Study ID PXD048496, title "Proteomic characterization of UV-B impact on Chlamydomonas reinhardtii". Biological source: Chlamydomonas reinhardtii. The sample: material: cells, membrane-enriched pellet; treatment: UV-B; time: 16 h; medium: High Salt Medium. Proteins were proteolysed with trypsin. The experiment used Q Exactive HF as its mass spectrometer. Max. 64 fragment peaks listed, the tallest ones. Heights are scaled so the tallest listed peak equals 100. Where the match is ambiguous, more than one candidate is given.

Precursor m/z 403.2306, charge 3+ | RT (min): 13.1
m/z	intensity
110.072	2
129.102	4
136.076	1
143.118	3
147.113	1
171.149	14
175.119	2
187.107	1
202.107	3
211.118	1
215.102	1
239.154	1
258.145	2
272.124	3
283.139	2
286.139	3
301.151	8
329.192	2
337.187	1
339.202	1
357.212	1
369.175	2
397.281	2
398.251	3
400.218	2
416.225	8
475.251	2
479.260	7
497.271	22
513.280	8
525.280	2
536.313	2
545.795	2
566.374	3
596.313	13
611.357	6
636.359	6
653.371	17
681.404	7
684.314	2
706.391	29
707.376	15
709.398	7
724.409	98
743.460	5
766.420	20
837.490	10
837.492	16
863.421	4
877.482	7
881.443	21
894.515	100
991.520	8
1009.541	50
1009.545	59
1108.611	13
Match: VVDGLARPVD[Dehydrated]GK
Match confidence: fairly high, 90%
Other candidates: none
Calculated mass: 1206.6721 Da | Mass error: -1.7 ppm | Bond coverage: 10 of 11 | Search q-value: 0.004 | Protein: ATP synthase subunit alpha, chloroplastic (atpA, P26526) | Residues: 108-119 | Organism: Chlamydomonas reinhardtii
Fragment ions:
894.515,y9
724.409,y7
1009.541,y10
497.271,y5
653.371,y6
837.492,y8
707.376,y7-NH3
171.149,a2
1108.611,y11
301.151,y3
479.260,y5-H2O
877.482,y9-NH3
129.102,y1-H2O
398.251,int(GLAR)
286.139,int(DGL)
272.124,int(VDG)
400.218,y4
283.139,y3-H2O
187.107,y2-NH3
215.102,int(VD)
147.113,y1
337.187,y10^3